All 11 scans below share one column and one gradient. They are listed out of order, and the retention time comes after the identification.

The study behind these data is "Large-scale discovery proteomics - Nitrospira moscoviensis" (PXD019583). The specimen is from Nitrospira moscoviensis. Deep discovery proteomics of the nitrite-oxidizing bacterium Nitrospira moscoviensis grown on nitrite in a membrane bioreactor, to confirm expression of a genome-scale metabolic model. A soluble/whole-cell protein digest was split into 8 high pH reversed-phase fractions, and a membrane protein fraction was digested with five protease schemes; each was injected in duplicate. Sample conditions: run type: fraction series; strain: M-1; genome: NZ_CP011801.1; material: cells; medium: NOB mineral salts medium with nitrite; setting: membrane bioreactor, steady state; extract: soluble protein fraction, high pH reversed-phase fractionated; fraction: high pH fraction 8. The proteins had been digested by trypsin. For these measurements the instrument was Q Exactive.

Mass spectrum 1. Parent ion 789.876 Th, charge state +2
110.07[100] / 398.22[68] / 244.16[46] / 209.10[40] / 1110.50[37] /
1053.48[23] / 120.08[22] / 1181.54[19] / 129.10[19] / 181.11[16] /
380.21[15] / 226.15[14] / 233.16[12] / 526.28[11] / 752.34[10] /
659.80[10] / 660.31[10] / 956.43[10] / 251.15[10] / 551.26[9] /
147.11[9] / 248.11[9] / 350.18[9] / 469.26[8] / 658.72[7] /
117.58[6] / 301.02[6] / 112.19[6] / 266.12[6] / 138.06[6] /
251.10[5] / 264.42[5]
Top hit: FLHAGPGFGGSC[Carbamidomethyl]FPK, probability 99%
Peak assignments: 147.11 y1, 244.16 y2, 551.26 y4, 752.34 y7, 956.43 y9, 1053.48 y10, 1110.50 y11, 1181.54 y12, 659.80 y13(2+), 398.22 b3, 469.26 b4, 526.28 b5, 129.10 y1-18, 226.15 y2-18, 380.21 b3-18, 233.16 a2, 181.11 internal HA-28, 209.10 internal HA, 251.15 internal LH, 266.12 internal HAG, 110.07 Imm-H, 120.08 Imm-F
Eluted at 52.7 min

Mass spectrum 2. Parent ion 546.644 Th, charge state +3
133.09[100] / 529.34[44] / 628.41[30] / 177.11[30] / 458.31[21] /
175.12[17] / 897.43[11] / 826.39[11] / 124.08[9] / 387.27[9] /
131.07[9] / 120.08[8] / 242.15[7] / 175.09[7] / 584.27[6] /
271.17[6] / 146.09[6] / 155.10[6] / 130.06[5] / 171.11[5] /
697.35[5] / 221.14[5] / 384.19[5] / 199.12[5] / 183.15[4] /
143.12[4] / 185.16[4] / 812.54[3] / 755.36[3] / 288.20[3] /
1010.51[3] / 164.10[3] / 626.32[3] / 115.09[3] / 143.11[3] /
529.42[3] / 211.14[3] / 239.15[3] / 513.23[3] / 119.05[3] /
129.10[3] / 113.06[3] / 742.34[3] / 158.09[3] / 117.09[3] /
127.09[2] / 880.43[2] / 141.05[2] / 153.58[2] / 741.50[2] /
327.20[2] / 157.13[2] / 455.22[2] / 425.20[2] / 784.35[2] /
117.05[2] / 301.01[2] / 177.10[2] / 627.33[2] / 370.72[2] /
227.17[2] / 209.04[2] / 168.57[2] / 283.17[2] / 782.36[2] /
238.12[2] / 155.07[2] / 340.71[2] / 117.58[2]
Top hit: APSAQELEAIVAAVLR, probability 99%
Peak assignments: 175.12 y1, 288.20 y2, 387.27 y3, 458.31 y4, 529.34 y5, 628.41 y6, 741.50 y7, 812.54 y8, 455.22 b5, 584.27 b6, 697.35 b7, 826.39 b8, 897.43 b9, 1010.51 b10, 158.09 y1-17, 271.17 y2-17, 238.12 b3-18, 242.15 internal VAA, 384.19 internal PSAQ, 513.23 internal PSAQE, 626.32 internal PSAQEL
Eluted at 104.5 min

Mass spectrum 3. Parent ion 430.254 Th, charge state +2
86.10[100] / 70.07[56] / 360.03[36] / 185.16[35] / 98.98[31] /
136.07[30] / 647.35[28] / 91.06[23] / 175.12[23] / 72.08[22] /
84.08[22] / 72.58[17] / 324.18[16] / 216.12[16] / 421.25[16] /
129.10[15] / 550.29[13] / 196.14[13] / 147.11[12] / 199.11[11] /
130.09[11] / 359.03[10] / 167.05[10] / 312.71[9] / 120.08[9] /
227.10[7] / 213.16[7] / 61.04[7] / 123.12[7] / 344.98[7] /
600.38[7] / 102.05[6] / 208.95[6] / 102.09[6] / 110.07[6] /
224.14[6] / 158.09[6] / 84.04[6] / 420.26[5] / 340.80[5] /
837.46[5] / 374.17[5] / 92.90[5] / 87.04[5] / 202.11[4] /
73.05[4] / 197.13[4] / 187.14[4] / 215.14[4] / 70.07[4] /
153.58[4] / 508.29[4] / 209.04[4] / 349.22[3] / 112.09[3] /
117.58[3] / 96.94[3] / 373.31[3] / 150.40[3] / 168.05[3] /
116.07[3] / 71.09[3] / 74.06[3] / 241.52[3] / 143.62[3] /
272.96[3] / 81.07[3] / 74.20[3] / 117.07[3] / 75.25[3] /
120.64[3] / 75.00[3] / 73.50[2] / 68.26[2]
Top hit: IVPEFVR, probability 95%
Peak assignments: 175.12 y1, 421.25 y3, 550.29 y4, 647.35 y5, 324.18 y5(2+), 213.16 b2, 158.09 y1-17, 185.16 a2, 197.13 internal VP, 199.11 internal PE-28, 227.10 internal PE, 374.17 internal PEF, 70.07 Imm-P, 72.08 Imm-V, 84.04 Imm-E-18, 86.10 Imm-L/I, 102.05 Imm-E, 112.09 Imm-R-17, 120.08 Imm-F
Eluted at 40.5 min

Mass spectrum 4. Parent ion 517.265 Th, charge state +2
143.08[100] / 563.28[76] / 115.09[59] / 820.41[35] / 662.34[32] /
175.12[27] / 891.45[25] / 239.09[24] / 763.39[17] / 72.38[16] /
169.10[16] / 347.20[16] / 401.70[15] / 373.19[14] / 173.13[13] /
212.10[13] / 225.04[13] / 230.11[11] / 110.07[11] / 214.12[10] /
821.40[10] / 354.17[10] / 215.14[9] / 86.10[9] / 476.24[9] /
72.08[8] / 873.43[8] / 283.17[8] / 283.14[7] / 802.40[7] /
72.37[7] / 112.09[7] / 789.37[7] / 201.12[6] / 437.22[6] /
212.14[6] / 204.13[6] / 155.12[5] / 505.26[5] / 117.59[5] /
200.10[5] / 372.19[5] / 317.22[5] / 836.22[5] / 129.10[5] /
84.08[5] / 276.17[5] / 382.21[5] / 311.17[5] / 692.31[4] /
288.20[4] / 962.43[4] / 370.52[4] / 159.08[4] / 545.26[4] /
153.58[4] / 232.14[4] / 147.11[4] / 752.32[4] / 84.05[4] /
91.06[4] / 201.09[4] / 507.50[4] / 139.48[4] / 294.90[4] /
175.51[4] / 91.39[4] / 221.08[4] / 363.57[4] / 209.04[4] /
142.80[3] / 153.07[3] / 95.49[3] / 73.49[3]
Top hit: AAAGTVSEATR, probability 99%
Peak assignments: 175.12 y1, 276.17 y2, 347.20 y3, 476.24 y4, 563.28 y5, 662.34 y6, 763.39 y7, 820.41 y8, 891.45 y9, 143.08 b2, 214.12 b3, 372.19 b5, 545.26 y5-18, 373.19 y7-18(2+), 802.40 y8-18, 401.70 y8-18(2+), 873.43 y9-18, 437.22 y9-18(2+), 354.17 b5-18, 115.09 a2, 159.08 internal GT, 173.13 internal TV-28, 200.10 internal AAG, 201.09 internal EA, 201.12 internal TV, 212.10 internal AGT-18, 230.11 internal AGT, 72.08 Imm-V, 84.05 Imm-E-18, 112.09 Imm-R-17
Eluted at 11.1 min

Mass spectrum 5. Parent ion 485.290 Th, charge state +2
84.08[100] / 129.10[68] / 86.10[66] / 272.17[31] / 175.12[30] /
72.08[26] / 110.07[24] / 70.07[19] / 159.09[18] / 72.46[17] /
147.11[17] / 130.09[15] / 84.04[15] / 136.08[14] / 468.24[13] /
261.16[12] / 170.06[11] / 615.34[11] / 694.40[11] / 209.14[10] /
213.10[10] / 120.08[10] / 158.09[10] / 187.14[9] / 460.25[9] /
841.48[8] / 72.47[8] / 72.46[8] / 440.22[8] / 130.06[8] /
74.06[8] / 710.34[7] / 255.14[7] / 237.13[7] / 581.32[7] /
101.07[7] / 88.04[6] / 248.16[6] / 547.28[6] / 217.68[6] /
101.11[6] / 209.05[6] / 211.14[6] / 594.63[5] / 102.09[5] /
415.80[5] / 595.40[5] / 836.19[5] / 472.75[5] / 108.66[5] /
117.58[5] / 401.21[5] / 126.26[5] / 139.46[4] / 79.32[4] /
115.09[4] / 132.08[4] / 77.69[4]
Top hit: KFLLYGTK, probability 99%
Peak assignments: 147.11 y1, 248.16 y2, 468.24 y4, 581.32 y5, 694.40 y6, 841.48 y7, 129.10 y1-18, 130.09 y1-17, 101.11 a1, 74.06 Imm-T, 84.08 Imm-K-17, 86.10 Imm-L/I, 120.08 Imm-F, 136.08 Imm-Y
Eluted at 33.0 min

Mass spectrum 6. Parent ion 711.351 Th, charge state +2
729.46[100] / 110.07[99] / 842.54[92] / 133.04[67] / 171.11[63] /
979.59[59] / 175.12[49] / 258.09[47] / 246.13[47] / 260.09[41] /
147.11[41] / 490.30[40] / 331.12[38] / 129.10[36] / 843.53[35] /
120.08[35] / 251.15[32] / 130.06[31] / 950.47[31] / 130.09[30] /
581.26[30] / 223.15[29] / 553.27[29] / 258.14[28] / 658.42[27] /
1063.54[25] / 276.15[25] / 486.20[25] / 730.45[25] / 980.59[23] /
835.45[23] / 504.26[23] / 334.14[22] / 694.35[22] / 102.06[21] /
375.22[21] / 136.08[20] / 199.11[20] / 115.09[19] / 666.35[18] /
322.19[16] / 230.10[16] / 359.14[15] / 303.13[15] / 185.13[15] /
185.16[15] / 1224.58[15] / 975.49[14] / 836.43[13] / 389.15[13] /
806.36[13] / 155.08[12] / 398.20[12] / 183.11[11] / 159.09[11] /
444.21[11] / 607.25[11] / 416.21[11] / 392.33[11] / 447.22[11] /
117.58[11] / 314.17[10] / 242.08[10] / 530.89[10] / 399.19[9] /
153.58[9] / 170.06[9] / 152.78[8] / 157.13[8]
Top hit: TPC[Carbamidomethyl]LDFALEVEK, probability 99%
Peak assignments: 147.11 y1, 276.15 y2, 375.22 y3, 504.26 y4, 835.45 y7, 950.47 y8, 199.11 b2, 359.14 b3, 129.10 y1-18, 130.09 y1-17, 258.14 y2-18, 171.11 a2, 102.06 Imm-E, 120.08 Imm-F, 133.04 Imm-C(cam)
Probable co-eluting peptide: GSDALHLASALVLR [z=2] - 175.12 y1, 260.09 b3, 331.12 b4, 444.21 b5, 581.26 b6, 658.42 y6, 694.35 b7, 729.46 y7, 842.54 y8, 979.59 y9
Eluted at 72.5 min

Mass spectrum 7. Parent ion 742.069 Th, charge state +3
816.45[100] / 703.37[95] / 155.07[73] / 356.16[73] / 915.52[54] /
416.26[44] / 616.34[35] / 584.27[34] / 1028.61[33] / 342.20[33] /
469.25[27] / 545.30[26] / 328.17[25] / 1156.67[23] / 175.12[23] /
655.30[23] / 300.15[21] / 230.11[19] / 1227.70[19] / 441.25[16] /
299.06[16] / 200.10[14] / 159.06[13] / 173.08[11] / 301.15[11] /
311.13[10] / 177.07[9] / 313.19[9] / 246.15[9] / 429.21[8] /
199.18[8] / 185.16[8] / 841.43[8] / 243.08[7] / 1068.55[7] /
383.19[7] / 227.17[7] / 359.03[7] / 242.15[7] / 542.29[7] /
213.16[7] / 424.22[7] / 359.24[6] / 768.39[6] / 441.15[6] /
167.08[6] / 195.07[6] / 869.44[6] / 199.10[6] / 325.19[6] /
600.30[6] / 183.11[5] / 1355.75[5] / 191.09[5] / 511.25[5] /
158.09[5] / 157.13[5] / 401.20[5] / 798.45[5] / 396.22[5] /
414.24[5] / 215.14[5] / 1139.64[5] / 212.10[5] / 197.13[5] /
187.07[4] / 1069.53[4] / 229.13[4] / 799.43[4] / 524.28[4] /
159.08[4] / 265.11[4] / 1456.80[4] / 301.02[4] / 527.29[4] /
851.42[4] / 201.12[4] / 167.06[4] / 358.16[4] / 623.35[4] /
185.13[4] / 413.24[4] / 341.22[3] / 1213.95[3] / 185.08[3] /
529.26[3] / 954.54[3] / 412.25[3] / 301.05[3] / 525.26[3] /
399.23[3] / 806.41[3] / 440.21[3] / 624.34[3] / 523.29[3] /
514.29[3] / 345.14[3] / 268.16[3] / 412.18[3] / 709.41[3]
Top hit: [Gln->pyro-Glu]-QMLLDALTQAQLVLSAEGLAR, probability 99%
Peak assignments: 175.12 y1, 246.15 y2, 359.24 y3, 416.26 y4, 545.30 y5, 616.34 y6, 703.37 y7, 816.45 y8, 915.52 y9, 1028.61 y10, 1156.67 y11, 1227.70 y12, 1355.75 y13, 1456.80 y14, 243.08 b2, 356.16 b3, 469.25 b4, 584.27 b5, 655.30 b6, 768.39 b7, 869.44 b8, 1068.55 b10, 158.09 y1-17, 229.13 y2-17, 399.23 y4-17, 527.29 y5-18, 798.45 y8-18, 799.43 y8-17, 1139.64 y11-17, 851.42 b8-18, 328.17 a3, 441.25 a4, 157.13 internal AL-28, 159.08 internal SA, 183.11 internal LS-18, 185.13 internal AL, 185.16 internal LV-28, 187.07 internal DA, 197.13 internal LT-18, 199.18 internal LL-28, 200.10 internal QA, 201.12 internal LS, 212.10 internal TQ-18, 213.16 internal LV, 215.14 internal LT, 227.17 internal LL, 230.11 internal TQ, 242.15 internal QL, 300.15 internal LDA, 301.15 internal TQA, 313.19 internal AQL, 341.22 internal QLV, 342.20 internal LLD, 345.14 internal SAEG, 401.20 internal DALT, 412.25 internal AQLV, 413.24 internal LLDA, 414.24 internal ALTQ, 429.21 internal TQAQ
Eluted at 109.4 min

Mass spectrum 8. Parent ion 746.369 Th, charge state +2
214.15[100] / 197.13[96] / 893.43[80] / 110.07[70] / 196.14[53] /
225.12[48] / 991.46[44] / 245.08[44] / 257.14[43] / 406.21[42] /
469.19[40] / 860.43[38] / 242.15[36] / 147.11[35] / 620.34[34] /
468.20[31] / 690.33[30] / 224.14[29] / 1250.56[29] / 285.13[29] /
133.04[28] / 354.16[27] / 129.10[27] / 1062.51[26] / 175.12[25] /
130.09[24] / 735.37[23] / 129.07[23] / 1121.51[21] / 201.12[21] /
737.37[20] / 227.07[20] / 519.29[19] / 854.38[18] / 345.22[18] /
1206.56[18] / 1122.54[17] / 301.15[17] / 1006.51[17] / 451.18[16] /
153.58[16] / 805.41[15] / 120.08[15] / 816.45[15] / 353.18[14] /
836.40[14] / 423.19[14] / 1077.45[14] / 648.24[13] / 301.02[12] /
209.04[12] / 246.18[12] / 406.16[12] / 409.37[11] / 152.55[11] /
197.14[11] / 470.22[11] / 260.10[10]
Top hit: QLEDLGTDTLC[Carbamidomethyl]VK, probability 99%
Peak assignments: 147.11 y1, 246.18 y2, 406.21 y3, 519.29 y4, 620.34 y5, 735.37 y6, 893.43 y8, 1006.51 y9, 242.15 b2, 129.10 y1-18, 130.09 y1-17, 224.14 b2-18, 225.12 b2-17, 353.18 b3-18, 354.16 b3-17, 468.20 b4-18, 469.19 b4-17, 854.38 b8-18, 214.15 a2, 737.37 precursor-18(2+), 227.07 internal ED-18, 245.08 internal ED, 260.10 internal C[Carbamidomethyl]V, 133.04 Imm-C(cam)
Eluted at 59.1 min

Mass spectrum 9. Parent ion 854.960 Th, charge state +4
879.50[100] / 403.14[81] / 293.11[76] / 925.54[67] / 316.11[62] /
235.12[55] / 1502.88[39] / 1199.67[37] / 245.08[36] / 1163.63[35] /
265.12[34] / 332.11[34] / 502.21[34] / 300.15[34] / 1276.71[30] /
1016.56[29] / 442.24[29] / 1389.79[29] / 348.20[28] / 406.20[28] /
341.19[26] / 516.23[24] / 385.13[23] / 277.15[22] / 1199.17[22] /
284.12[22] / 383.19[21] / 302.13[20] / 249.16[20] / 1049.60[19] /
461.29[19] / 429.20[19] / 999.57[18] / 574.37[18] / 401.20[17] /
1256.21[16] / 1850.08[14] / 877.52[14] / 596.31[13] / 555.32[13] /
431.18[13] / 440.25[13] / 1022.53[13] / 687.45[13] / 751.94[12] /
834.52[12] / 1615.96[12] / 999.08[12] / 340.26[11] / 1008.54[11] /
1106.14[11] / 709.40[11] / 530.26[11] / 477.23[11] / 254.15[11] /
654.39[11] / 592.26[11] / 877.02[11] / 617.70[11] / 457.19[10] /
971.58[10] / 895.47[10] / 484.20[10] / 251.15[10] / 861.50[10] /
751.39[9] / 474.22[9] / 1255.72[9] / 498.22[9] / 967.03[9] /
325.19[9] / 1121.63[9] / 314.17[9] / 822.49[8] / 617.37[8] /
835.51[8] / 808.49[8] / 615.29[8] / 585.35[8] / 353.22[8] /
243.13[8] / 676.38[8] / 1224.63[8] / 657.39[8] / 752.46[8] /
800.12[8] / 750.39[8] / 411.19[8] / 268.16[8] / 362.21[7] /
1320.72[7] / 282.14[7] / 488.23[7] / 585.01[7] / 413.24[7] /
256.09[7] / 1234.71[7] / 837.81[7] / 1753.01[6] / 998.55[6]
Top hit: VSDEAIYEIGEITFPHIIIIFHPQVITHGK, probability 99%
Peak assignments: 341.19 y3, 442.24 y4, 555.32 y5, 654.39 y6, 879.50 y8, 440.25 y8(2+), 1016.56 y9, 1163.63 y10, 1276.71 y11, 1389.79 y12, 1502.88 y13, 751.94 y13(2+), 1615.96 y14, 808.49 y14(2+), 1753.01 y15, 877.02 y15(2+), 585.01 y15(3+), 1850.08 y16, 925.54 y16(2+), 617.37 y16(3+), 999.08 y17(2+), 1049.60 y18(2+), 1106.14 y19(2+), 1199.17 y21(2+), 1255.72 y22(2+), 302.13 b3, 431.18 b4, 502.21 b5, 615.29 b6, 998.55 y9-18, 284.12 b3-18, 484.20 b5-18, 474.22 a5, 282.14 internal EIG-18, 300.15 internal EIG, 314.17 internal EAI, 316.11 internal DEA, 325.19 internal PQV, 332.11 internal SDE, 340.26 internal III, 348.20 internal PHI, 362.21 internal ITF, 401.20 internal GEIT, 403.14 internal SDEA, 406.20 internal IYE, 413.24 internal IGEI, 429.20 internal DEAI, 461.29 internal PHII, 477.23 internal EAIY, 574.37 internal PHIII, 687.45 internal PHIIII, 585.35 y15(3+) iso1, 617.70 y16(3+) iso1, 877.52 y15(2+) iso1, 999.57 y17(2+) iso1, 1199.67 y21(2+) iso1, 1256.21 y22(2+) iso1
Eluted at 101.3 min

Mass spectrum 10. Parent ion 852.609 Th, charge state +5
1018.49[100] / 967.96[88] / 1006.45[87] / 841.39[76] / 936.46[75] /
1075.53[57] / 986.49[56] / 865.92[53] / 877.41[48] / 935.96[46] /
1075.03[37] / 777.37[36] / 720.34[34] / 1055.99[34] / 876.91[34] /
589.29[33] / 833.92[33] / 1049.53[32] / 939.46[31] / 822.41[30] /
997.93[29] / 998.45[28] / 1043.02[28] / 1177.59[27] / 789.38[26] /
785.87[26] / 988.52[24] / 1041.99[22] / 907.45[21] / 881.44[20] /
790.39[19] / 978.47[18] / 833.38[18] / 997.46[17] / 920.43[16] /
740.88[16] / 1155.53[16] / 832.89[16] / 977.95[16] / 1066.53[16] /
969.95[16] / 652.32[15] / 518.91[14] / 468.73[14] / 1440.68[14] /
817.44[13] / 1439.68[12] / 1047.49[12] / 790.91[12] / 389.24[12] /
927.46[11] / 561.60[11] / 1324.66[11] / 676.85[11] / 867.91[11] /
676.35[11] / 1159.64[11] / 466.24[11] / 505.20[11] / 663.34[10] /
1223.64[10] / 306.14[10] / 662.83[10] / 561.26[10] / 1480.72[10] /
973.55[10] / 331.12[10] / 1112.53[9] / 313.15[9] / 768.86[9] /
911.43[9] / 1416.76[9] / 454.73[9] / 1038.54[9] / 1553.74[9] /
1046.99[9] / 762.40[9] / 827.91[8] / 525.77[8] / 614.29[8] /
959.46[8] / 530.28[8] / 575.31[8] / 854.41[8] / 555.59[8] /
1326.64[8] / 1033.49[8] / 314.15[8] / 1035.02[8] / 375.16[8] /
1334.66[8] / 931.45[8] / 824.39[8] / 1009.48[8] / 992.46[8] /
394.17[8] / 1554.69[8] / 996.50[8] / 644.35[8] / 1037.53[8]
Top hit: INTHWHFLQFDNQASDGVITGFSYEQSVRPFTM[Oxidation]LEK, probability 99%
Peak assignments: 389.24 y3, 881.44 y7, 1037.53 y8, 1223.64 y10, 676.35 y11(2+), 1480.72 y12, 740.88 y12(2+), 822.41 y13(2+), 865.92 y14(2+), 939.46 y15(2+), 967.96 y16(2+), 1018.49 y17(2+), 1075.03 y18(2+), 466.24 b4, 652.32 b5, 789.38 b6, 936.46 b7, 468.73 b7(2+), 1049.53 b8, 1177.59 b9, 589.29 b9(2+), 1324.66 b10, 662.83 b10(2+), 1439.68 b11, 720.34 b11(2+), 1553.74 b12, 777.37 b12(2+), 841.39 b13(2+), 561.26 b13(3+), 876.91 b14(2+), 920.43 b15(2+), 977.95 b16(2+), 1006.45 b17(2+), 1055.99 b18(2+), 1112.53 b19(2+), 817.44 y7-64, 973.55 y8-64, 1159.64 y10-64, 1334.66 y11-17, 833.92 y14-64(2+), 935.96 y16-64(2+), 959.46 y16-17(2+), 986.49 y17-64(2+), 1009.48 y17-18(2+), 1066.53 y18-17(2+), 768.86 b12-17(2+), 832.89 b13-17(2+), 867.91 b14-18(2+), 911.43 b15-18(2+), 997.46 b17-18(2+), 997.93 b17-17(2+), 1046.99 b18-18(2+), 1047.49 b18-17(2+), 306.14 internal TGF, 331.12 internal ASDG, 505.20 internal QFDN, 561.60 b13(3+) iso1, 663.34 b10(2+) iso1, 676.85 y11(2+) iso1, 833.38 b13-17(2+) iso1, 877.41 b14(2+) iso1, 1038.54 y8 iso1, 1075.53 y18(2+) iso1, 1440.68 b11 iso1
Eluted at 97.3 min

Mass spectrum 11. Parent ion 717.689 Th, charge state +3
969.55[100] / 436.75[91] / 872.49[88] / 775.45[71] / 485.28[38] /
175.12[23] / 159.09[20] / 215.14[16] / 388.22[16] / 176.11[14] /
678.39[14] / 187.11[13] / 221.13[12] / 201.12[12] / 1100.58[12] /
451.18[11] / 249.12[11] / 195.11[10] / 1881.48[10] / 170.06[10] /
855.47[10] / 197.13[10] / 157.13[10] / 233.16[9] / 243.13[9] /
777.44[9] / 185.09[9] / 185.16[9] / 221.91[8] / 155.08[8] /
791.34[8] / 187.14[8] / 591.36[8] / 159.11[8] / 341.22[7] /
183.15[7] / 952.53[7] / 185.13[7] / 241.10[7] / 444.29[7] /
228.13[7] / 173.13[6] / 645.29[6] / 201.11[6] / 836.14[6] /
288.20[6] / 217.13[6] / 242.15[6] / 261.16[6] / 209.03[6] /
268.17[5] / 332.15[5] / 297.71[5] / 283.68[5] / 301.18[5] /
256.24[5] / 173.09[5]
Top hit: FTSDWATLEMPPPSFLGVR, probability 99%
Peak assignments: 175.12 y1, 444.29 y4, 591.36 y5, 678.39 y6, 775.45 y7, 388.22 y7(2+), 872.49 y8, 436.75 y8(2+), 969.55 y9, 485.28 y9(2+), 1100.58 y10, 249.12 b2, 451.18 b4, 855.47 y8-17, 952.53 y9-17, 791.34 b7-18, 221.13 a2, 155.08 internal AT-18, 173.09 internal AT, 185.09 internal PS, 187.14 internal TL-28, 195.11 internal PP, 197.13 internal TL-18, 215.14 internal TL, 233.16 internal FL-28, 243.13 internal LE, 261.16 internal FL, 159.09 Imm-W
Eluted at 101.7 min